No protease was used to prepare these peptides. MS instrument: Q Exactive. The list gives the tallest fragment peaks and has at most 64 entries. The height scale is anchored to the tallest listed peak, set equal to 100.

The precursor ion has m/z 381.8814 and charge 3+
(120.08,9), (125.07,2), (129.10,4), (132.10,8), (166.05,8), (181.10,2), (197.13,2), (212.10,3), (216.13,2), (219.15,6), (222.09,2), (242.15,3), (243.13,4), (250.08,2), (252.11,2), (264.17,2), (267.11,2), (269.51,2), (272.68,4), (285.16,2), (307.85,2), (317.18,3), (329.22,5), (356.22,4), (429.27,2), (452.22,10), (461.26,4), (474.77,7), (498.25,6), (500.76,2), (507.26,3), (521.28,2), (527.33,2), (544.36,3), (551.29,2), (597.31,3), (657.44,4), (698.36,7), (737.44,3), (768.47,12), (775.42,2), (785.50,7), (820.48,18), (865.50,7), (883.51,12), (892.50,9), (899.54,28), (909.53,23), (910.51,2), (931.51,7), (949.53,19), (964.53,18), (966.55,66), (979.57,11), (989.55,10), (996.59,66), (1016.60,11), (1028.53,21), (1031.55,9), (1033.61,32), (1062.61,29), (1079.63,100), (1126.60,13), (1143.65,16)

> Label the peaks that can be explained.
996.59: y8, 899.54: y7, 820.48: b7-CH4SO, 768.47: y6-NH3, 979.57: y8-NH3, 132.10: y1, 785.50: y6, 329.22: y5++, 272.68: y4++, 657.44: y5, 243.13: y2-NH3, 242.15: y2-H2O, 737.44: int PNQLRK, 544.36: y4, 181.10: b2-CH4SO, 264.17: y4-NH3++, 527.33: y4-NH3

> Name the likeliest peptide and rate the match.
- M(+15.99)PNQLRKQL	very high, 99%